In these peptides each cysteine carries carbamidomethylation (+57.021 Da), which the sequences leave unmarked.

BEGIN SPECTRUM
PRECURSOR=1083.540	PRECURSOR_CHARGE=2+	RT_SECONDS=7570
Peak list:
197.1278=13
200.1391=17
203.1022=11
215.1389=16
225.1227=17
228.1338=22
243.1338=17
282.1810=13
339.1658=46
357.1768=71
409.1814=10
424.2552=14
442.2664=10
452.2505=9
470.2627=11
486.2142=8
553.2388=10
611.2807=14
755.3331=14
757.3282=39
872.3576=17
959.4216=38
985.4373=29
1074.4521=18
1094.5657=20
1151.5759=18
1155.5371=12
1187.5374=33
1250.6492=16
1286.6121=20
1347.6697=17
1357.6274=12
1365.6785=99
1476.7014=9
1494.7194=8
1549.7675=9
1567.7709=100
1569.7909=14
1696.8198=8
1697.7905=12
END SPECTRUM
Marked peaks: 203.1022: y2, 611.2807: y6, 755.3331: y8, 959.4216: y10, 1074.4521: y11, 1187.5374: y12, 1286.6121: y13, 1357.6274: y14, 1567.7709: y16, 1696.8198: y17, 243.1338: b2, 357.1768: b3, 470.2627: b4, 1549.7675: y16-H2O, 225.1227: b2-H2O, 339.1658: b3-H2O, 452.2505: b4-H2O, 215.1389: a2, 442.2664: a4, 200.1391: int LN-CO, 228.1338: int LN, 282.1810: int PLA, 409.1814: int HGVD
Sequences that fit:
1) ELNIEPLAVLDGFGSHGVDPS	near certain, 99%
PTMs: none | Formula: C96H148N24O33 | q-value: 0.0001 | Protein's organism: Staphylococcus aureus | Specificity: one end was not made by the enzyme | Residues whose order the peaks leave open: E1-L2, P6-L7, G12-F13, G14-S15, H16-D19, P20-S21

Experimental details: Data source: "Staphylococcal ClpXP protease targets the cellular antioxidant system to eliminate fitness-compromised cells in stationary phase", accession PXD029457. The sample material stems from Staphylococcus aureus. The study asks how Staphylococcus aureus maintains population fitness in stationary phase after growth with excess glucose, proposing that acetate-induced protein damage triggers ClpXP-dependent cell death by degrading antioxidant capacity. Proteomes of a clpP mutant and wild type were compared in stationary phase, with three biological replicates per group. The digest was prepared with trypsin. The data come from Orbitrap Fusion Lumos.